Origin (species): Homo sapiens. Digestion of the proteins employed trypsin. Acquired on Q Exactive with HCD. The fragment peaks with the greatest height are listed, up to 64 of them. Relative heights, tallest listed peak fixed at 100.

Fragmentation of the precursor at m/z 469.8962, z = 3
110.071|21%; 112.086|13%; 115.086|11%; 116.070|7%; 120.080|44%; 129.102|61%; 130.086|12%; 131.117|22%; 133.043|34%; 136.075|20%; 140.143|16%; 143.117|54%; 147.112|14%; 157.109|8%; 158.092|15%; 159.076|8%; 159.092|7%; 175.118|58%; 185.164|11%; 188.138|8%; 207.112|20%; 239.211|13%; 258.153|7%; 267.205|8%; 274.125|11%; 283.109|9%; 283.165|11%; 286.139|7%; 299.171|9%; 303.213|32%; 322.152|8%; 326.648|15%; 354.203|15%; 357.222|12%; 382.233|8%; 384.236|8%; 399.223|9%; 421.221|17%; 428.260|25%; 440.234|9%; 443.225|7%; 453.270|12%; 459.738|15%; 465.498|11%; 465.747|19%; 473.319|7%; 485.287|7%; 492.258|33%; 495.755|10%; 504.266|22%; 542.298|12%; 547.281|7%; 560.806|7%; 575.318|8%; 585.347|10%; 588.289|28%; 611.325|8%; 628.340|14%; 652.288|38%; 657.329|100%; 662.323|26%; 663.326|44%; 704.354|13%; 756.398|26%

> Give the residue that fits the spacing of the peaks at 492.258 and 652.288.
Between the peaks lies a gap of 160.030, matching cysteine (C) with carbamidomethylation, for which the residue mass is 160.031.

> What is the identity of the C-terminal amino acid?
Arginine (R)

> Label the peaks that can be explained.
y1 +R: 175.12
y2 +M[Oxidation]: 322.15
y3 +V: 421.22
y4 +A: 492.26
y5 +C[Carbamidomethyl]: 652.29
y5(2+): 326.65
b3 +RNL: 384.24
b5 +TG: 542.30
b6 +D: 657.33
b7 +V: 756.40
y1-18: 157.11
y1-17: 158.09
y2-64: 258.15
y3-64: 357.22
y4-64: 428.26
y5-64: 588.29
imm(R-17): 112.09
imm(C(cam)): 133.04

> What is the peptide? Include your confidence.
RNLTGDVC[Carbamidomethyl]AVM[Oxidation]R
Assignment confidence: high

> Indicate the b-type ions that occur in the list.
b3, b5, b6 and b7.